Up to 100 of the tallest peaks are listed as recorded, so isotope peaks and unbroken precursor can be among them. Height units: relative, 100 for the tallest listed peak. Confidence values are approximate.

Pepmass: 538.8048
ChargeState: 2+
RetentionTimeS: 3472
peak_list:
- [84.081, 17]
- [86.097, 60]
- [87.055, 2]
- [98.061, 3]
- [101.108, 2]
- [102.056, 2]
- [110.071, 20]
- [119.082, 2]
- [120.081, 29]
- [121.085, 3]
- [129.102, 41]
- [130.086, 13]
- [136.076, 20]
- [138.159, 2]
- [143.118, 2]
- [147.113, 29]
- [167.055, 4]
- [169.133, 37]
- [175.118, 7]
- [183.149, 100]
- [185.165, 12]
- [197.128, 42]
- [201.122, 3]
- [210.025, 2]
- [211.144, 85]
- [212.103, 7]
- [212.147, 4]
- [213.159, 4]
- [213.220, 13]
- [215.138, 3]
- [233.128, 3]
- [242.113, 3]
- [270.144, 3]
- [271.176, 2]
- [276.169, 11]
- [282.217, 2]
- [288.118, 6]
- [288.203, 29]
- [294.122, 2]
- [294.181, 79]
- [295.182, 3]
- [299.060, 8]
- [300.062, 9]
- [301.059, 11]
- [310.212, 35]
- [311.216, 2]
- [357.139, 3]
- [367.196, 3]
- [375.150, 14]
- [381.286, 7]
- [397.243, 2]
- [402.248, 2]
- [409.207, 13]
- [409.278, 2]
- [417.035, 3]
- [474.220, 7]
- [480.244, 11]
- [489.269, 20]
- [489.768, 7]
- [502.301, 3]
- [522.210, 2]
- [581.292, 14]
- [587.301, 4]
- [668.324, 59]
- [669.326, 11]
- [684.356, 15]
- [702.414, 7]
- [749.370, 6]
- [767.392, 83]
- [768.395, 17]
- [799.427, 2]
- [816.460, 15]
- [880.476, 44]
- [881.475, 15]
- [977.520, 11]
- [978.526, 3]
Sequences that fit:
- VPLVSTADFK (confident)
Mods: none; Molecular formula: C50H81N11O15; Backbone bonds with an ion: 9 of 9; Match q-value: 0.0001; Source protein: beta-N-acetylhexosaminidase (DPMN_001001, A0A9D4MGY9); Position in protein: 394-403; Order not fixed by the main ion series: none
Annotated peaks: 84.081 -> K-17 immonium; 86.097 -> L/I immonium; 101.108 -> K immonium; 120.081 -> F immonium; 121.085 -> F immonium+i; 129.102 -> y1-18; 130.086 -> y1-17; 147.113 -> y1; 169.133 -> a2; 183.149 -> PL-28 internal; 185.165 -> LV-28 internal; 197.128 -> b2; 211.144 -> PL internal; 212.147 -> PL internal+i; 213.159 -> LV internal; 276.169 -> y2-18; 282.217 -> a3; 288.118 -> TAD internal; 294.181 -> y2; 295.182 -> y2+i; 310.212 -> b3; 311.216 -> b3+i; 375.150 -> STAD internal; 381.286 -> a4; 397.243 -> PLVS internal; 409.207 -> y3; 409.278 -> b4; 480.244 -> y4; 489.269 -> y9(2+); 489.768 -> y9(2+)+i; 581.292 -> y5; 668.324 -> y6; 669.326 -> y6+i; 767.392 -> y7; 768.395 -> y7+i; 880.476 -> y8; 881.475 -> y8+i; 977.520 -> y9; 978.526 -> y9+i

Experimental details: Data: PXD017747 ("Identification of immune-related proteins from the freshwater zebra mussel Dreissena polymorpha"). Taxonomy: Dreissena polymorpha. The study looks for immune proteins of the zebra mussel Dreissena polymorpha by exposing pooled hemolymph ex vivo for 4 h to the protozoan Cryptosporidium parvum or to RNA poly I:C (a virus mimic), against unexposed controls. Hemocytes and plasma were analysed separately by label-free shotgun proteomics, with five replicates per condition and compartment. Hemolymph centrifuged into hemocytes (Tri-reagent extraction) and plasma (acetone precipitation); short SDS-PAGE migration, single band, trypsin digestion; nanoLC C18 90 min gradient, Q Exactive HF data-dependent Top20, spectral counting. Protease for the digest: trypsin. Tandem mass spectra were obtained on Q Exactive HF.